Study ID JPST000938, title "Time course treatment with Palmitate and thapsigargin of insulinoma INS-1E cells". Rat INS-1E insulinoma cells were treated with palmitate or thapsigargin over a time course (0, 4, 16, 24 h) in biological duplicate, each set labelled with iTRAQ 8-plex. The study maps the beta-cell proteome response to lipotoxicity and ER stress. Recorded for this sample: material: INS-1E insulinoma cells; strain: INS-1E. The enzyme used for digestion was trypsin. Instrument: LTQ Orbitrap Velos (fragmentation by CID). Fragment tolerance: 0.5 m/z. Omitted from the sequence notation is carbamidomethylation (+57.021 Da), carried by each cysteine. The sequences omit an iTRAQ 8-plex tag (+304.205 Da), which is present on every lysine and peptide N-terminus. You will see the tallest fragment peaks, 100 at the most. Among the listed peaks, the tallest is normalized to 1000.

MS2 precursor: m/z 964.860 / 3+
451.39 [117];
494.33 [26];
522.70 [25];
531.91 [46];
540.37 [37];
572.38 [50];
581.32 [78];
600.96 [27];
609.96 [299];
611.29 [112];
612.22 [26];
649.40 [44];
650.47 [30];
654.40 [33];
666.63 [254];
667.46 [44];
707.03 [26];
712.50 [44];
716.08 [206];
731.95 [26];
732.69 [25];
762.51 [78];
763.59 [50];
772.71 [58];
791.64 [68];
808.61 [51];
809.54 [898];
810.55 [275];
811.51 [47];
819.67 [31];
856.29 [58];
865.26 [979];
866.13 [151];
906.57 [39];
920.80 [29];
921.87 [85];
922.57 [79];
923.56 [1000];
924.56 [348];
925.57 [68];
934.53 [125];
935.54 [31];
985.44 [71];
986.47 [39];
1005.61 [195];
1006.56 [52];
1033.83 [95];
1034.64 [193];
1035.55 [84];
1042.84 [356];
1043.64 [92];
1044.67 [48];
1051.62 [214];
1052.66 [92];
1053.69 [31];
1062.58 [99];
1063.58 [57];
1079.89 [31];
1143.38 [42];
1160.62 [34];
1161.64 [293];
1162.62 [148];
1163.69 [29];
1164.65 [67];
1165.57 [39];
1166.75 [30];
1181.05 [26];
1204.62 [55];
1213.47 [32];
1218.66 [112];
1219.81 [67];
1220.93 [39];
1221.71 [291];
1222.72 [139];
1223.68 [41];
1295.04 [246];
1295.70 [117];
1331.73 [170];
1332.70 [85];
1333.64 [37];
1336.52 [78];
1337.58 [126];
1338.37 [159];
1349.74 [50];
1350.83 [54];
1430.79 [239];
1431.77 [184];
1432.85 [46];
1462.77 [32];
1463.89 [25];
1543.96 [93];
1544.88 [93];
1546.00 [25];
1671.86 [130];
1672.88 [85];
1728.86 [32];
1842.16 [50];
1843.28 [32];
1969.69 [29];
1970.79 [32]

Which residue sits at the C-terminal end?
The residue is lysine (K).

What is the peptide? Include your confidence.
#1 TNELGDAGVGLVLQGLQNPTCK	very high, 99%

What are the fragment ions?
923.56 [y5], 865.26 [b15(2+)], 809.54 [y4], 1042.84 [b18(2+)], 924.56 [y5 13C], 609.96 [b10(2+)], 1161.64 [b9], 1221.71 [y8], 810.55 [y4 13C], 666.63 [b11(2+)], 1430.79 [b12], 1051.62 [y6], 716.08 [b12(2+)], 1005.61 [b7], 1034.64 [y6-NH3 or a8], 1431.77 [b12 13C], 1331.73 [b11], 1162.62 [b9 13C], 1222.72 [y8 13C], 1671.86 [b14], 934.53 [b6], 451.39 [y1], 1218.66 [b10], 611.29 [y2 or y8(2+)], 1062.58 [b8], 1033.83 [b18-H2O(2+)], 1543.96 [b13], 1544.88 [b13 13C], 1052.66 [y6 13C], 921.87 [b16(2+)], 1672.88 [b14 13C], 762.51 [b4], 1219.81 [b10 13C], 1164.65 [y7], 1063.58 [b8 13C], 1006.56 [b7 13C], 1349.74 [y9], 1842.16 [b16], 712.50 [y3], 649.40 [b3], 1165.57 [y7 13C], 1462.77 [y10], 1728.86 [b15], 1843.28 [b16 13C], 707.03 [b12-H2O(2+)], 731.95 [y10(2+)], 1463.89 [y10 13C]

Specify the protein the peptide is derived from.
Ribonuclease inhibitor (Rnh1, P29315, Rattus norvegicus), residues 60 to 81.

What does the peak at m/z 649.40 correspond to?
mz=649.40; ion=b3; description=the first 3 residues (TNE), charge 1+

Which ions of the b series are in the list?
b3, b4, b6, b7, b8, b9, b10, b11, b12, b13, b14, b15, b16 and b18.

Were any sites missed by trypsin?
None were missed.